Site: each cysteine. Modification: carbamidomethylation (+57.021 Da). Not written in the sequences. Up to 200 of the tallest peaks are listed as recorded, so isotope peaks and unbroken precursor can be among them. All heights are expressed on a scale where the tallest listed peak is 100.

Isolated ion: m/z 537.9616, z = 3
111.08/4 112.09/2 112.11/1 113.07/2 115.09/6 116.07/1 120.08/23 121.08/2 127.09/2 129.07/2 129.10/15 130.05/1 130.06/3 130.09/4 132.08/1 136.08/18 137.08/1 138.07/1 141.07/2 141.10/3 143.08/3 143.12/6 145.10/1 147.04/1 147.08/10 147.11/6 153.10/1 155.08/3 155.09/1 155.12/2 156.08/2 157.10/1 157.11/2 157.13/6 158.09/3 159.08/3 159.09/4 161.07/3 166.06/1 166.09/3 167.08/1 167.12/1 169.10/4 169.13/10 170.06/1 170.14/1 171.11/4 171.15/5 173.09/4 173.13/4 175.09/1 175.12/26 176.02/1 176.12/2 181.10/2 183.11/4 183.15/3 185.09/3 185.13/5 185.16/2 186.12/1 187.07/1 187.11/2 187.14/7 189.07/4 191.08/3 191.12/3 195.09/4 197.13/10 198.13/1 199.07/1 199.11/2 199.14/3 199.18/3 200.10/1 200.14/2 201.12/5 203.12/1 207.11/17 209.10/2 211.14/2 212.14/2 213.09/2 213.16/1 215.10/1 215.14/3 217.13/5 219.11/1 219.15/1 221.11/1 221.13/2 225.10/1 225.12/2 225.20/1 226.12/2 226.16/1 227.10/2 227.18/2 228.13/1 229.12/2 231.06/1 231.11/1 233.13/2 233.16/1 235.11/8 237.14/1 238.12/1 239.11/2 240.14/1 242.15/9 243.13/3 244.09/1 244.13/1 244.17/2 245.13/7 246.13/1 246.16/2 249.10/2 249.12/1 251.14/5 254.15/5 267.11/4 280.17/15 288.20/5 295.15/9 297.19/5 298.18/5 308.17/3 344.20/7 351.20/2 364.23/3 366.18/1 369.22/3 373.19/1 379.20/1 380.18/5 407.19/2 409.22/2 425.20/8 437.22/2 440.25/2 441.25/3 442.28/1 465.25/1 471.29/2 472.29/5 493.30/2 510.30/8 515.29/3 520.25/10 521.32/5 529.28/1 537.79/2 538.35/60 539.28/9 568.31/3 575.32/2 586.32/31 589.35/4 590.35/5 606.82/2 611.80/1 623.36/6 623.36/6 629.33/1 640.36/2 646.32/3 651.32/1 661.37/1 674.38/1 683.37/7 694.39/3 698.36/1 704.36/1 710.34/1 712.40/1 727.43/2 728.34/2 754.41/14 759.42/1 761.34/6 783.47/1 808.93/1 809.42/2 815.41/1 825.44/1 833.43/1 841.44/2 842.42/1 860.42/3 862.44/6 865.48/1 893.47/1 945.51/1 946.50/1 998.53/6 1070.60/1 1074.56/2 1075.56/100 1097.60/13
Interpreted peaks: 586.32: b6 | 120.08: Imm-F | 754.41: b8 | 1097.60: b11 | 147.08: y2 | 683.37: b7 | 998.53: b10 | 515.29: y6 | 568.31: b6-H2O | 121.08: Imm-F+i | 129.07: y2-H2O | 471.29: b5 | 200.10: y3-H2O
Suggested sequence: KLASADPAPFVPVTAAG
Assignment confidence: strong, 90%
Close rivals: nothing close
Modified residues: none
Elemental formula: C74H118N18O22
Precursor error: -2.4 ppm
Matched intensity: 13%
Cleavages seen: 7 of 16
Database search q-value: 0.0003
Species: Streptomyces rimosus
Order not shown by the fragments: K1-A5, P9-F10, P12-A15, A16-G17

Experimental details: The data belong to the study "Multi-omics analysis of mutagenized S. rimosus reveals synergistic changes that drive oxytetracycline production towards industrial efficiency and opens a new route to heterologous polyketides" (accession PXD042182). Sample species: Streptomyces rimosus subsp. rimosus. Sample conditions: material: cells. Protease: trypsin. The peptides were measured on Q Exactive HF. Fragment m/z values are singly charged equivalents where a charge could be assigned, and as recorded otherwise.